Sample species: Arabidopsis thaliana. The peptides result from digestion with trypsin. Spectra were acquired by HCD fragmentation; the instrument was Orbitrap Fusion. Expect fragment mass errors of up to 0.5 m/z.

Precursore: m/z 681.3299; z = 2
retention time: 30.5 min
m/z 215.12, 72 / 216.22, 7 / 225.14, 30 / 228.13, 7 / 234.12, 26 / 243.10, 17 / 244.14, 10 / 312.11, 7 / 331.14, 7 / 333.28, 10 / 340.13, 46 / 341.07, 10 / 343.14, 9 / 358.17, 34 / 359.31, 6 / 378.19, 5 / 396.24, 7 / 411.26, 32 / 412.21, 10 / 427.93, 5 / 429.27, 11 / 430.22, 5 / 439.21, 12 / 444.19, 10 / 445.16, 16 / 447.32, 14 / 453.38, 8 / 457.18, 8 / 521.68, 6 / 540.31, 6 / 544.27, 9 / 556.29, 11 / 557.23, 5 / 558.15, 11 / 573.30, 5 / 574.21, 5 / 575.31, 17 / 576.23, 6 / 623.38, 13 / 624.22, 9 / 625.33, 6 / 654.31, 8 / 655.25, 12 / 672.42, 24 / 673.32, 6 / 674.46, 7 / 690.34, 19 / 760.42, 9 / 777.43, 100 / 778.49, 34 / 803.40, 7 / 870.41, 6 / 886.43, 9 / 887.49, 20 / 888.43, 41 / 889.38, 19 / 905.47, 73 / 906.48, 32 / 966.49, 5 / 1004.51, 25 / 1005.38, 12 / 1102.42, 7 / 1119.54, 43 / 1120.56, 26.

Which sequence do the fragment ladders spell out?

Precursor: m/z 681.3299; charge: 2+; neutral mass: 1360.645 Da.

We read the y series from the C-terminus, starting from water plus a proton (19.018):
y2 234.12: +215.10 = maybe K/Q + S, or N + T; order not shown
y3 333.28: +99.16 = V
y4 447.32: +114.04 = N
y5 575.31: +127.99 = K/Q
y6 690.34: +115.03 = D
y7 777.43: +87.09 = S
y8 905.47: +128.04 = K/Q
y9 1004.51: +99.04 = V
y10 1119.54: +115.03 = D
Gap from the last y ion to MH+: 242.11 = maybe E + L/I, or K/Q + N; order not shown

b series, read from the N-terminus, starting from a proton (1.007):
b2 243.10: +242.09 = maybe E + L/I, or K/Q + N; order not shown
b3 358.17: +115.07 = D
b4 457.18: +99.01 = V

These steps get as far as {242.09}DV(K/Q)SD(K/Q)NV{215.10}, leaving the gaps open.

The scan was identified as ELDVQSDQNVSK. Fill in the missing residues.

Gap 242.09 -> EL (242.127)
Gap 215.10 -> SK (215.127)
The peptide's calculated mass is 1360.647 Da.

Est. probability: 0.99
Ions assigned: y(2) = 234.12, y(3) = 333.28, y(4) = 447.32, y(5) = 575.31, y(6) = 690.34, y(7) = 777.43, y(8) = 905.47, y(8)^2 = 453.38, y(9) = 1004.51, y(10) = 1119.54, b(2) = 243.10, b(3) = 358.17, b(4) = 457.18, y(7)-NH3 = 760.42, y(8)-NH3 = 888.43, y(10)-NH3 = 1102.42, b(2)-H2O = 225.14, b(3)-H2O = 340.13, b(4)-H2O = 439.21, b(6)-H2O = 654.31, b(6)-NH3 = 655.25, a(2) = 215.12, a(4) or y(4)-H2O = 429.27, y(8)-H2O or a(8) = 887.49, b(3) iso1 = 359.31, y(5) iso1 = 576.23, y(7) iso1 = 778.49, y(8)-NH3 iso1 = 889.38, y(8) iso1 = 906.48, y(9) iso1 = 1005.38, y(10) iso1 = 1120.56